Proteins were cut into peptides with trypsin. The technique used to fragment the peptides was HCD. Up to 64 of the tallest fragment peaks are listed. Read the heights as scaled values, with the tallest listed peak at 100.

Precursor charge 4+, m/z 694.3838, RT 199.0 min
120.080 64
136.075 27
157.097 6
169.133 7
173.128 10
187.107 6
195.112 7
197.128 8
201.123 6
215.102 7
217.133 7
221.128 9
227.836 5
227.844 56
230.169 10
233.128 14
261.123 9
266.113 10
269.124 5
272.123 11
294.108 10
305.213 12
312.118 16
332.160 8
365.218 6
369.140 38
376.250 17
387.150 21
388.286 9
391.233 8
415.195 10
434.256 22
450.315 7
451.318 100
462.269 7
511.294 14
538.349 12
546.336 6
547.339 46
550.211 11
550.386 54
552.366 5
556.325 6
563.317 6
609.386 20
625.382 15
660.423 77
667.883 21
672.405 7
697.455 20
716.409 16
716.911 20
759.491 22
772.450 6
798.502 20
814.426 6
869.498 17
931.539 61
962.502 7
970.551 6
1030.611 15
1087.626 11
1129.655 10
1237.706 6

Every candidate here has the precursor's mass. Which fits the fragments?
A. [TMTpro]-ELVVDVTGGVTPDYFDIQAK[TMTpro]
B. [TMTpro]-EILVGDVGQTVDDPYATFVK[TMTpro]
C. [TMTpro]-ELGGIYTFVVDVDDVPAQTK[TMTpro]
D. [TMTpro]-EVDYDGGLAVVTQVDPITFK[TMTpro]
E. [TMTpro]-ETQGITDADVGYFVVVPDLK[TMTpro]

Option B. A count of matched b and y ions gives 3 for A, 12 for B, 4 for C, 2 for D and 2 for E.

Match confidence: very high
Interpreted peaks:
120.08  immonium F
136.08  immonium Y
157.10  int(VG)
173.13  int(TV-CO)
187.11  int(DV-CO)
201.12  int(TV)
215.10  int(DV)
233.13  int(PY-CO)
261.12  int(PY)
272.12  int(VGD)
305.21  intact tag
332.16  int(PYA)
434.26  b1
451.32  y1
547.34  b2
550.39  y2
556.33  y7-H2O++
660.42  b3
697.46  y3
759.49  b4
798.50  y4
931.54  b6
1030.61  b7
1087.63  b8
1129.66  y7